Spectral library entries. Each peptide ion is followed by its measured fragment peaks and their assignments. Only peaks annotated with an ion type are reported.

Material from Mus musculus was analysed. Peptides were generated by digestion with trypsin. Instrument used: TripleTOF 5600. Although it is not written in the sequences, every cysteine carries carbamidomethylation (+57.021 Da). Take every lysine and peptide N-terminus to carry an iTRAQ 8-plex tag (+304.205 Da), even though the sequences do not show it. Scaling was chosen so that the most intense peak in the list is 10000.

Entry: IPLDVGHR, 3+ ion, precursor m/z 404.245
[793.424, 2021] (y(7));
[696.388, 2030] (y(6));
[583.292, 6733] (y(5));
[566.269, 1592] (y(5)-NH3);
[468.267, 7960] (y(4));
[451.246, 1414] (y(4)-NH3);
[418.295, 10000] (b(1));
[390.308, 1012] (a(1));
[385.211, 711] (int. LDVG);
[369.201, 2765] (y(3));
[352.168, 1313] (y(3)-NH3);
[312.179, 1616] (y(2));
[305.210, 5223] (cleaved tag);
[185.104, 1424] (y(3)(2+));
[175.117, 4597] (y(1));
[158.089, 1727] (y(1)-NH3);
[110.070, 6159] (immonium H)
Probability: 99%

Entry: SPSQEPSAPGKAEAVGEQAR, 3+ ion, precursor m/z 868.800
[2604.351, 8696] (precursor);
[1516.819, 5015] (y(12));
[1419.756, 1385] (y(11));
[1107.589, 1794] (b(17)-NH3(2+));
[1107.066, 1598] (y(19)(2+));
[1098.578, 571] (y(19)-NH3(2+));
[1088.542, 1415] (b(8));
[1017.504, 737] (b(7));
[999.480, 615] (b(7)-H2O);
[930.478, 2561] (b(6));
[930.450, 3965] (y(9));
[886.482, 2114] (y(15)(2+));
[859.414, 2627] (y(8));
[833.430, 2416] (b(5));
[815.418, 983] (b(5)-H2O);
[794.423, 615] (y(13)(2+));
[730.388, 4714] (y(7));
[704.381, 1545] (b(4));
[686.371, 1001] (b(4)-H2O);
[659.335, 1721] (y(6));
[560.276, 3779] (y(5));
[558.312, 615] (b(3)-H2O);
[503.251, 771] (y(4));
[442.191, 1829] (int. PSQE);
[392.242, 10000] (b(1));
[374.214, 1302] (y(3));
[364.249, 861] (a(1));
[256.128, 615] (int. PSA);
[246.159, 922] (y(2));
[175.117, 1857] (y(1));
[158.095, 676] (y(1)-NH3)
Probability: 99%

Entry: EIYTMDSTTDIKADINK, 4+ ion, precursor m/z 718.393
[1435.790, 1448] (precursor(2+));
[1144.564, 1130] (b(7));
[1126.525, 898] (b(7)-H2O);
[1057.519, 2167] (b(6));
[864.515, 1438] (y(5));
[811.448, 2157] (b(4));
[793.464, 3123] (y(4));
[793.429, 1259] (b(4)-H2O);
[732.454, 1487] (int. DIKA);
[710.402, 3845] (b(3));
[682.396, 898] (a(3));
[547.345, 7925] (b(2));
[519.339, 3240] (a(2));
[451.325, 3074] (y(1));
[434.256, 10000] (b(1));
[406.253, 2206] (a(1));
[305.213, 2878] (cleaved tag);
[136.075, 6035] (immonium Y);
[104.051, 1978] (immonium M)
Probability: 99%

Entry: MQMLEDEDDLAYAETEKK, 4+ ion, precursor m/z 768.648
[1476.839, 3284] (y(7));
[1411.599, 5683] (b(9));
[1296.578, 2721] (b(8));
[1181.558, 1729] (b(7));
[1052.521, 2719] (b(6));
[937.486, 4941] (b(5));
[883.626, 1615] (y(2));
[808.434, 7192] (b(4));
[774.456, 2719] (y(8)(2+));
[695.349, 6737] (b(3));
[667.345, 2471] (a(3));
[648.400, 1491] (y(6)-H2O(2+));
[564.309, 10000] (b(2));
[536.308, 1864] (a(2));
[451.317, 5734] (y(1));
[436.251, 7714] (b(1));
[136.076, 5458] (immonium Y)
Probability: 99%

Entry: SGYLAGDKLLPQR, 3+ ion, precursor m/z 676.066
[1230.759, 1991] (y(8));
[1058.685, 2877] (y(6));
[968.510, 3319] (b(7));
[926.545, 1447] (b(12)(2+));
[796.445, 3322] (b(5));
[789.477, 1770] (y(11)(2+));
[725.404, 2213] (b(4));
[670.062, 1332] (precursor-H2O(3+));
[626.405, 3166] (y(5));
[612.341, 3319] (b(3));
[513.315, 4708] (y(4));
[496.292, 1549] (y(4)-NH3);
[449.262, 2655] (b(2));
[431.258, 1549] (b(2)-H2O);
[400.233, 10000] (y(3));
[392.242, 3386] (b(1));
[383.201, 5354] (y(3)-NH3);
[305.213, 3097] (cleaved tag);
[136.075, 3341] (immonium Y);
[112.086, 2435] (immonium R-NH3)
Probability: 99%